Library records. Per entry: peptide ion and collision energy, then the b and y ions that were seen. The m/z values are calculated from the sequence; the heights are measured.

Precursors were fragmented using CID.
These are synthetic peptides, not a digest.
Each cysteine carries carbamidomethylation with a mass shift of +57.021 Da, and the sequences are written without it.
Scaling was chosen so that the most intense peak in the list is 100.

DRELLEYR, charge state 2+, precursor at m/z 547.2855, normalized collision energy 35
175.119 (3)[y1] 272.135 (1)[b2] 314.177 (1)[b5²⁺] 338.182 (64)[y2]
347.200 (1)[y5²⁺] 378.698 (1)[b6²⁺] 401.178 (1)[b3] 411.721 (1)[y6²⁺]
460.230 (1)[b7²⁺] 467.225 (2)[y3] 489.772 (100)[y7²⁺] 514.262 (1)[b4]
580.309 (3)[y4] 627.346 (5)[b5] 693.393 (4)[y5] 756.389 (62)[b6]
822.436 (6)[y6] 919.452 (5)[b7]

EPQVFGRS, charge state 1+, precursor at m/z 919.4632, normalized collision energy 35
262.151 (1)[y2] 319.172 (1)[y3] 355.161 (1)[b3] 454.230 (1)[b4]
466.241 (1)[y4] 565.309 (1)[y5] 601.298 (1)[b5] 658.320 (1)[b6]
693.368 (2)[y6] 790.421 (100)[y7] 814.421 (8)[b7]

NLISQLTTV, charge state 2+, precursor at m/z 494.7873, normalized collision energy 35
219.134 (24)[y2] 228.134 (14)[b2] 320.182 (1)[y3] 341.218 (4)[b3]
428.250 (100)[b4] 433.266 (2)[y4] 556.309 (1)[b5] 561.324 (1)[y5]
648.356 (17)[y6] 761.440 (1)[y7] 770.441 (49)[b7] 871.488 (10)[b8]
874.524 (1)[y8]

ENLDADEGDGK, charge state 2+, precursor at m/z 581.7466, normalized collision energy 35
204.134 (12)[y2] 244.093 (9)[b2] 253.116 (1)[y5²⁺] 310.630 (1)[y6²⁺]
319.161 (5)[y3] 346.148 (1)[y7²⁺] 357.177 (6)[b3] 376.183 (33)[y4]
460.204 (22)[y9²⁺] 472.204 (4)[b4] 505.225 (37)[y5] 517.225 (6)[y10²⁺]
543.241 (4)[b5] 620.252 (100)[y6] 658.268 (3)[b6] 691.289 (71)[y7]
787.310 (2)[b7] 806.316 (93)[y8] 844.332 (1)[b8] 919.400 (25)[y9]
959.359 (4)[b9] 1016.380 (1)[b10] 1033.443 (1)[y10]

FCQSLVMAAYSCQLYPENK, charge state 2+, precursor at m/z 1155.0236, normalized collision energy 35
390.198 (1)[y3] 436.165 (3)[b3] 487.251 (100)[y4] 523.197 (3)[b4]
569.763 (1)[y9²⁺] 636.281 (3)[b5] 650.314 (38)[y5] 651.295 (9)[y10²⁺]
722.332 (1)[y12²⁺] 735.349 (9)[b6] 763.398 (7)[y6] 837.387 (2)[y14²⁺]
866.390 (4)[b7] 891.457 (8)[y7] 937.427 (12)[b8] 937.445 (12)[y16²⁺]
1001.474 (1)[y17²⁺] 1008.464 (23)[b9] 1051.488 (21)[y8] 1081.489 (8)[y18²⁺]
1138.520 (59)[y9] 1171.527 (6)[b10] 1258.559 (3)[b11] 1301.583 (41)[y10]
1372.620 (24)[y11] 1418.590 (3)[b12] 1443.657 (23)[y12] 1546.649 (7)[b13]
1574.698 (39)[y13] 1659.733 (33)[b14] 1673.766 (16)[y14] 1786.850 (2)[y15]
1822.796 (95)[b15] 1873.882 (1)[y16] 1919.849 (1)[b16]

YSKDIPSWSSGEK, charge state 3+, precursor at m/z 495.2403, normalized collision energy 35
147.113 (2)[y1] 167.092 (1)[y3²⁺] 247.616 (1)[b4²⁺] 251.103 (12)[b2]
254.124 (2)[y5²⁺] 276.155 (1)[y2] 304.158 (3)[b5²⁺] 333.177 (11)[y3]
347.164 (29)[y6²⁺] 352.684 (23)[b6²⁺] 379.198 (5)[b3] 396.200 (37)[b7²⁺]
420.209 (32)[y4] 439.206 (96)[y8²⁺] 494.225 (6)[b4] 507.241 (100)[y5]
532.756 (11)[b9²⁺] 553.262 (2)[y10²⁺] 576.272 (3)[b10²⁺] 604.783 (8)[b11²⁺]
607.309 (92)[b5] 617.309 (18)[y11²⁺] 660.825 (27)[y12²⁺] 669.304 (14)[b12²⁺]
693.320 (42)[y6] 704.361 (2)[b6] 780.352 (30)[y7] 791.393 (28)[b7]
877.405 (5)[y8] 977.473 (1)[b8] 990.489 (1)[y9] 1064.505 (1)[b9]
1105.516 (1)[y10]

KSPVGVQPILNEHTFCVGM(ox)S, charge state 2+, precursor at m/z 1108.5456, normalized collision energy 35
310.107 (1)[y3] 313.187 (1)[b3] 409.175 (3)[y4] 412.255 (5)[b4]
469.277 (1)[b5] 510.316 (1)[b10²⁺] 567.338 (2)[b11²⁺] 568.345 (17)[b6]
569.206 (11)[y5] 599.237 (1)[y10²⁺] 696.404 (29)[b7] 700.388 (2)[b13²⁺]
712.321 (1)[y12²⁺] 716.274 (9)[y6] 750.912 (2)[b14²⁺] 793.457 (2)[b8]
817.322 (7)[y7] 824.446 (6)[b15²⁺] 824.877 (6)[y14²⁺] 874.411 (2)[y15²⁺]
902.921 (4)[y16²⁺] 904.462 (27)[b16²⁺] 906.541 (20)[b9] 952.456 (6)[y17²⁺]
953.996 (100)[b17²⁺] 954.381 (100)[y8] 982.507 (28)[b18²⁺] 1000.982 (73)[y18²⁺]
1019.625 (24)[b10] 1044.498 (17)[y19²⁺] 1056.024 (58)[b19²⁺] 1083.423 (9)[y9]
1133.668 (16)[b11] 1197.466 (23)[y10] 1262.710 (18)[b12] 1310.550 (25)[y11]
1399.769 (25)[b13] 1423.634 (3)[y12] 1500.817 (16)[b14] 1520.687 (82)[y13]
1647.885 (20)[b15] 1648.746 (19)[y14] 1747.814 (3)[y15] 1804.836 (14)[y16]
1807.916 (4)[b16] 1903.904 (1)[y17] 1906.984 (1)[b17] 1964.006 (1)[b18]

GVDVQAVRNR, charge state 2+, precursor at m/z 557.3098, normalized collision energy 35
157.097 (1)[b2] 175.119 (3)[y1] 272.124 (12)[b3] 289.162 (3)[y2]
308.188 (5)[y5²⁺] 371.193 (2)[b4] 372.217 (3)[y6²⁺] 413.233 (9)[b8²⁺]
421.751 (100)[y7²⁺] 445.263 (1)[y3] 479.265 (7)[y8²⁺] 499.251 (1)[b5]
544.331 (1)[y4] 570.288 (1)[b6] 615.369 (3)[y5] 669.357 (1)[b7]
743.427 (2)[y6] 825.458 (5)[b8] 842.495 (1)[y7] 939.501 (4)[b9]
957.522 (5)[y8]

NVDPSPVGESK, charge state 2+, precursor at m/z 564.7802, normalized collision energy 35
214.119 (30)[b2] 234.145 (2)[y2] 260.142 (1)[y5²⁺] 308.669 (1)[y6²⁺]
329.146 (19)[b3] 352.185 (1)[y7²⁺] 363.187 (1)[y3] 400.711 (4)[y8²⁺]
420.209 (2)[y4] 426.198 (1)[b4] 458.225 (10)[y9²⁺] 507.759 (3)[y10²⁺]
513.230 (5)[b5] 519.277 (1)[y5] 610.283 (1)[b6] 616.330 (3)[y6]
703.362 (2)[y7] 709.352 (2)[b7] 766.373 (1)[b8] 800.415 (69)[y8]
895.416 (3)[b9] 915.442 (100)[y9] 982.448 (2)[b10] 1014.510 (1)[y10]

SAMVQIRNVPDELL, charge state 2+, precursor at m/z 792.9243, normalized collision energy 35
245.186 (2)[y2] 290.117 (1)[b3] 374.229 (1)[y3] 389.185 (1)[b4]
450.740 (1)[b8²⁺] 478.264 (1)[y8²⁺] 489.255 (1)[y4] 500.274 (1)[b9²⁺]
517.244 (1)[b5] 548.800 (2)[b10²⁺] 586.308 (64)[y5] 606.314 (2)[b11²⁺]
630.328 (4)[b6] 648.370 (3)[y11²⁺] 670.835 (26)[b12²⁺] 685.377 (4)[y6]
713.890 (8)[y12²⁺] 727.377 (49)[b13²⁺] 749.408 (3)[y13²⁺] 786.429 (1)[b7]
799.420 (1)[y7] 900.472 (2)[b8] 955.521 (9)[y8] 999.540 (100)[b9]
1068.605 (5)[y9] 1096.593 (1)[b10] 1196.663 (4)[y10] 1211.620 (2)[b11]
1295.732 (1)[y11] 1340.663 (4)[b12] 1426.772 (1)[y12] 1453.747 (1)[b13]